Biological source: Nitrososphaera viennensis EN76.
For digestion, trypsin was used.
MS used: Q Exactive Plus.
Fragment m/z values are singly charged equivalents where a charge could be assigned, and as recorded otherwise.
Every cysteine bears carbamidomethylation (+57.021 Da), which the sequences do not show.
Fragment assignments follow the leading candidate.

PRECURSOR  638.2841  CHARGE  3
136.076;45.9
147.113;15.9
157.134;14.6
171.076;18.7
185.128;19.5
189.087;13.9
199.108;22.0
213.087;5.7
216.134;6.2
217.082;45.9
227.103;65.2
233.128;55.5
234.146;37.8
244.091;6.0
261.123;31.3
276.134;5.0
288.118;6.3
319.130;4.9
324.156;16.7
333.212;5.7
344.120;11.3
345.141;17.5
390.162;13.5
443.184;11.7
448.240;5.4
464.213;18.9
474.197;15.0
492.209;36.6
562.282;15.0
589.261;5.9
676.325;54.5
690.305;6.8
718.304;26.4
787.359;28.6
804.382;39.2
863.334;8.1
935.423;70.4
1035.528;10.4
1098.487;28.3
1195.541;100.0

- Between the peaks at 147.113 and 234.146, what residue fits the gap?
  They sit 87.033 apart, and that matches serine (S) (residue mass 87.032).

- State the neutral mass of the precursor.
  Mass (neutral) 1911.830 Da, computed as (m/z − 1.00728) × 3.

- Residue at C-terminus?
  Lysine, symbol K.

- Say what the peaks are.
  147.113	y1 +K
234.146	y2 +S
333.212	y3 +V
448.240	y4 +D
562.282	y5 +N
676.325	y6 +N
804.382	y7 +Q
935.423	y8 +M
1098.487	y9 +Y
1195.541	y10 +P
217.082	b2 +TD
288.118	b3 +A
345.141	b4 +G
492.209	b5 +F
589.261	b6 +P
718.304	b7 +E
216.134	y2-H2O
787.359	y7-NH3
474.197	b5-H2O
189.087	a2
464.213	a5
690.305	a7
199.108	int(PE-CO)
227.103	int(PE)
233.128	int(PY-CO)
244.091	int(DAG)
261.123	int(PY)
276.134	int(AGF)
324.156	int(PEP)
344.120	int(NND)
136.076	imm(Y)

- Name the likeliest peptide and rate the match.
  TDAGFPEPYMQNNDVSK [secure]

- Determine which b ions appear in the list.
  b2, b3, b4, b5, b6 and b7.

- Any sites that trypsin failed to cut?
  No, none.